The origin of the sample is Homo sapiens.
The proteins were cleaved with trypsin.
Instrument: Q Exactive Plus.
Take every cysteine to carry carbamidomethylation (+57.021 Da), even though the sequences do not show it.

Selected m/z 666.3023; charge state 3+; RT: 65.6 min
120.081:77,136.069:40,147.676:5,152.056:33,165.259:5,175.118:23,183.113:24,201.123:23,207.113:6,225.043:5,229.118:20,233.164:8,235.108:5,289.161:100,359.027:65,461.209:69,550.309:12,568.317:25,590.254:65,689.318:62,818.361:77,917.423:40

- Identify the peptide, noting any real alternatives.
  FSSGYYDFLVEVEGDNR (99%)

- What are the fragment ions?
  * 120.08 = imm F
* 175.12 = y(1)
* 201.12 = int VE-CO
* 207.11 = a(2)
* 229.12 = int VE
* 235.11 = b(2)
* 289.16 = y(2)
* 461.21 = y(4)
* 590.25 = y(5)
* 689.32 = y(6)
* 818.36 = y(7)
* 917.42 = y(8)

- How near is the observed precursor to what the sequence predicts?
  The theoretical value, m/z 666.3023, yields a relative error of 0.0 ppm.

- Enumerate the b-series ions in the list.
  b2.

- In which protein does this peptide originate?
  Dolichyl-diphosphooligosaccharide--protein glycosyltransferase subunit 2 (RPN2, P04844), residues 341 to 357.